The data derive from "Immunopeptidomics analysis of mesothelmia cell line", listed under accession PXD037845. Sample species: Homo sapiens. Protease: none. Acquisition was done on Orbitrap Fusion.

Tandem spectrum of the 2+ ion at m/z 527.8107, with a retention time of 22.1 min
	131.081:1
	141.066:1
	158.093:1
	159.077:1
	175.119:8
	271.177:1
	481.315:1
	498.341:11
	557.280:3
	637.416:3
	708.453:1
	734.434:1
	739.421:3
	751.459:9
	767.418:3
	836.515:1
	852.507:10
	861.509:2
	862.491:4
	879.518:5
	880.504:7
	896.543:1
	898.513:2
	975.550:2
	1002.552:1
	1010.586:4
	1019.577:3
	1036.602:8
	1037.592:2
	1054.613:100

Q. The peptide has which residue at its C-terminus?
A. R, that is, arginine.

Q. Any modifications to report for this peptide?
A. None.

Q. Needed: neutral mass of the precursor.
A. That works out to 1053.607 Da: (m/z − 1.00728) × 2.

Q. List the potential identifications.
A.
- GTQNRPLLR (prob. 99%)

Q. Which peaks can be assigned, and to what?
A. a2 = 131.08, b2-18 = 141.07, y1-17 = 158.09, b2 = 159.08, y1 = 175.12, y2-17 = 271.18, y4-17 = 481.32, y4 = 498.34, b5 = 557.28, y5-17 = 637.42, a7 = 739.42, y6-17 = 751.46, b7 = 767.42, a8 = 852.51, b8-18 = 862.49, y7-17 = 879.52, b8 = 880.50, y7 = 896.54, p = 1054.61

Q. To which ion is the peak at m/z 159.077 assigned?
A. The peak at m/z 159.077 belongs to b2, i.e. the first 2 residues (GT), charge 1+.

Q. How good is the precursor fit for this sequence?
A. The calculated value is m/z 527.8094, and the resulting error is +2.4 ppm.